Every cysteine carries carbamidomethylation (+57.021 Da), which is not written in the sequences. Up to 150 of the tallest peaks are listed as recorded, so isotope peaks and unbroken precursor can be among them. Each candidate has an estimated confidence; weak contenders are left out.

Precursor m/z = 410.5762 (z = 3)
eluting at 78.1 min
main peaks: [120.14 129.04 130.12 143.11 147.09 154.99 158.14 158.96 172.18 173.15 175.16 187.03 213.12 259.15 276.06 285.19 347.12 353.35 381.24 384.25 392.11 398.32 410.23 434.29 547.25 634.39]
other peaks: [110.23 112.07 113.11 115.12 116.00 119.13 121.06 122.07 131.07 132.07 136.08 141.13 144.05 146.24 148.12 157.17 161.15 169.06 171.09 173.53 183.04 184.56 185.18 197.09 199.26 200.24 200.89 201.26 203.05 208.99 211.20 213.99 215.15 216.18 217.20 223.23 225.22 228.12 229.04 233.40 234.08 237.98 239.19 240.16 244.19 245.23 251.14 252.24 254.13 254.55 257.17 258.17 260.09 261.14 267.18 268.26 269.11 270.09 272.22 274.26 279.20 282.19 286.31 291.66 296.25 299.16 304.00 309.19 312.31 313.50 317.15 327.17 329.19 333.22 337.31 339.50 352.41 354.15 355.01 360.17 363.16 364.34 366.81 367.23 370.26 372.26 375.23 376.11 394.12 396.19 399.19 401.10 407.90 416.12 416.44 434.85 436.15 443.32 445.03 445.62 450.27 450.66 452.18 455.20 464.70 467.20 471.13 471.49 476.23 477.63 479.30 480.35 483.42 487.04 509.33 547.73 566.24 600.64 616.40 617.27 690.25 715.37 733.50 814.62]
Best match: INGIVVSLSATR [99%]
Modifications: none
Theoretical neutral mass: 1228.7139 Da
Mass error: -5.8 ppm
Matched intensity: 35%
Cleavages seen: 10 of 11
Order not shown by the fragments: I1-N2
Annotated peaks: 175.16 y1, 276.06 y2, 347.12 y3, 434.29 y4, 547.25 y5, 634.39 y6, 733.50 y7, 367.23 y7++, 228.12 b2, 285.19 b3, 398.32 b4, 158.14 y1-NH3, 259.15 y2-NH3, 616.40 y6-H2O, 381.24 b4-NH3, 257.17 a3, 399.19 b4 M+1

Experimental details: The specimen is from Prymnesium parvum. Digestion enzyme: trypsin. The fragmentation method was HCD, and the measurements were made on Orbitrap Fusion. Expect fragment mass errors of up to 0.5 m/z.